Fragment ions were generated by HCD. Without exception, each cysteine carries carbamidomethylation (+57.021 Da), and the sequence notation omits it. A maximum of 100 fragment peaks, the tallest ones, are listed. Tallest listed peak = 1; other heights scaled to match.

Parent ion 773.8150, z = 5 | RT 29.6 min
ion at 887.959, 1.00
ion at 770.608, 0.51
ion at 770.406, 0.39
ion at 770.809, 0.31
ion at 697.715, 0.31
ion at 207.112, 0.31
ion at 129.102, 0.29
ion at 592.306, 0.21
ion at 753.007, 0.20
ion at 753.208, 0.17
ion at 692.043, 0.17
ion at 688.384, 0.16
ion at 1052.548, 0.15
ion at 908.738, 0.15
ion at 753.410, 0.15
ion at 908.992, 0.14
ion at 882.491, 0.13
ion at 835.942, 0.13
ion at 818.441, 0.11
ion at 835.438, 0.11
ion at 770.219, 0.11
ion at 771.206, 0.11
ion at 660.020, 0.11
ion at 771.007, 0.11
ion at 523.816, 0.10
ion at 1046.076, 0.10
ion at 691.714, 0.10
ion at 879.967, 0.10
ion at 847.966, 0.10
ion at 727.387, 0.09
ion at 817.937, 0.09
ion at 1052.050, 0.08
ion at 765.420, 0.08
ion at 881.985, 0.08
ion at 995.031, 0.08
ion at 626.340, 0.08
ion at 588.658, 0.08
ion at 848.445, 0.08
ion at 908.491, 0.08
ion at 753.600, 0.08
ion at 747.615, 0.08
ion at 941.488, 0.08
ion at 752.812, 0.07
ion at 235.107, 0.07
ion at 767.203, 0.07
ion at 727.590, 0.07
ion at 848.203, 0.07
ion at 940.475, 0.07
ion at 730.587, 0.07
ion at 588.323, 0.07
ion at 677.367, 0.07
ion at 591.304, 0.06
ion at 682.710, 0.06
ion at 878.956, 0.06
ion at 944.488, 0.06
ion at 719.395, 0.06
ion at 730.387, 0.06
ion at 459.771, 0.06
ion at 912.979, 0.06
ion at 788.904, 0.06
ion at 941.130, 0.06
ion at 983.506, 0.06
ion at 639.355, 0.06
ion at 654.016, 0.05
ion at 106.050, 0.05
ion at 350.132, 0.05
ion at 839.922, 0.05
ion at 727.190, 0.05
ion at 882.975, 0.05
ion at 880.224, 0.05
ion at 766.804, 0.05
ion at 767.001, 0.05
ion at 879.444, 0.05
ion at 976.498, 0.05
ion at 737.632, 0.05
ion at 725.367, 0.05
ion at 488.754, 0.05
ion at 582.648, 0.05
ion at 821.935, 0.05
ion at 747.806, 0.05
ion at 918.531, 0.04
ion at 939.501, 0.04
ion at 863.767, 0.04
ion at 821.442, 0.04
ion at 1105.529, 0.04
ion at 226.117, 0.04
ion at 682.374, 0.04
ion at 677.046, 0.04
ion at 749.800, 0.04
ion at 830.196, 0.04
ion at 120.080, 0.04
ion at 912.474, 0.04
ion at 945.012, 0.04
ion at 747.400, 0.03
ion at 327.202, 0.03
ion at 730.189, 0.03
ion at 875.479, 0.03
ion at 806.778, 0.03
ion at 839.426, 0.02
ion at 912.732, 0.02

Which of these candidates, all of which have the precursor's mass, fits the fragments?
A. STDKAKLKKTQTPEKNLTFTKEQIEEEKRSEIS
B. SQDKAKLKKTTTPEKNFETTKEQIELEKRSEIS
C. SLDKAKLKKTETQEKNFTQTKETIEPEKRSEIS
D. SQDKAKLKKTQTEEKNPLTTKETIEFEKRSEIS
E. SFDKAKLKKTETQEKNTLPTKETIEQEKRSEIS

The answer is E, SFDKAKLKKTETQEKNTLPTKETIEQEKRSEIS. Matching b and y ions: 6 for A, 6 for B, 8 for C, 4 for D and 30 for E.

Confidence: firm
Ions assigned: y1 +S at 106.050 | y5 at 591.304 | y6 +K at 719.395 | y7 +E at 848.445 | y8 +Q at 976.498 | y8++ at 488.754 | y9 +E at 1105.529 | y13++ at 788.904 | y14++ +T at 839.426 | y15++ +P at 887.959 | y15+++ at 592.306 | y16++ +L at 944.488 | y17++ +T at 995.031 | y18++ +N at 1052.050 | y22+++ at 863.767 | y24+++ +TE at 940.475 | b2 +SF at 235.107 | b3 +D at 350.132 | b6 +KAK at 677.367 | b8 +LK at 918.531 | b8++ at 459.771 | b9++ +K at 523.816 | b13++ at 753.410 | b14++ +E at 817.937 | b15++ +K at 881.985 | b15+++ at 588.323 | b16+++ +N at 626.340 | b17+++ +T at 660.020 | b18++ +L at 1046.076 | b18+++ at 697.715 | y15-H2O++ at 878.956 | y15-NH3++ at 879.444 | a2 at 207.112 | parent-H2O^5 at 770.219 | parent-NH3^5 at 770.406 | internal PTK at 327.202 | F immonium at 120.080 | b15+++ 13C at 588.658 | parent-NH3^5 13C at 770.608 | parent-NH3^5 13C2 at 770.809 | parent-NH3^5 13C3 at 771.007 | b14++ 13C at 818.441 | b15++ 13C at 882.491 | y18++ 13C at 1052.548